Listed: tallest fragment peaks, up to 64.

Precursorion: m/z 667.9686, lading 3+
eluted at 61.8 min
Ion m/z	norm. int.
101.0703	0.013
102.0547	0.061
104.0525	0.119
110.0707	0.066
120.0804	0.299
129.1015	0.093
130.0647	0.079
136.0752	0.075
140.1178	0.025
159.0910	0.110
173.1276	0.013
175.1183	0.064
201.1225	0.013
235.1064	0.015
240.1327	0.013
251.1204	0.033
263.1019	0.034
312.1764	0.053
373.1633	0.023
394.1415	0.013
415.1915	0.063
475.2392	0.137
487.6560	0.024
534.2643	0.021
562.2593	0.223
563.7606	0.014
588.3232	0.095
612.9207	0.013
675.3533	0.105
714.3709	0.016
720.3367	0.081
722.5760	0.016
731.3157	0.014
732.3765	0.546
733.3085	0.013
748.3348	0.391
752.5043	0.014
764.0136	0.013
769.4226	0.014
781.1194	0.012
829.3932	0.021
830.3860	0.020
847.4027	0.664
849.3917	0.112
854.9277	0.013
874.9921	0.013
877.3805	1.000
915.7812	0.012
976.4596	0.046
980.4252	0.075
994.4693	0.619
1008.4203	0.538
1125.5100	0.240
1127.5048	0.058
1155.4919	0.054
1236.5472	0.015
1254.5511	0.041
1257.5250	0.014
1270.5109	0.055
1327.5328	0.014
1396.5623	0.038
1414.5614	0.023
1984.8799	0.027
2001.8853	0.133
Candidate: REEFWEMFDGSLYHR
Confidence: 99%
PTMs: none; Chemical formula: C91H124N24O26S; Monoisotopic mass: 2000.8839 Da; Precursor error: +0.0 ppm; Share of listed intensity explained: 89%; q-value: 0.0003; Neutral mass: 2000.884 Da
Ions assigned: b6 = 877.3805; y7 = 847.4027; y8 = 994.4693; y6 = 732.3765; b7 = 1008.4203; b5 = 748.3348; immonium F = 120.0804; y9 = 1125.5100; b4 = 562.2593; y3 = 475.2392; precursor = 2001.8853; immonium M = 104.0525; immonium W = 159.0910; y5 = 675.3533; y4 = 588.3232; immonium Y = 136.0752; a7 = 980.4252; immonium H = 110.0707; y1 = 175.1183; b3 = 415.1915; immonium E = 102.0547; b9 = 1270.5109; b8 = 1155.4919; y2 = 312.1764; y8-H2O = 976.4596; y10 = 1254.5511; b11-H2O = 1396.5623; int(FD) = 263.1019; b11 = 1414.5614; a4 = 534.2643; y7-H2O = 829.3932; y6-H2O = 714.3709; y10-H2O = 1236.5472; int(FD-CO) = 235.1064; b5-NH3 = 731.3157; b10 = 1327.5328; int(SL) = 201.1225; int(MFD) = 394.1415; int(SL-CO) = 173.1276

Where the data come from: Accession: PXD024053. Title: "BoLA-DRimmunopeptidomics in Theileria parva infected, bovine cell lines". The sample material stems from Bos taurus. The workflow contained no protease digestion step.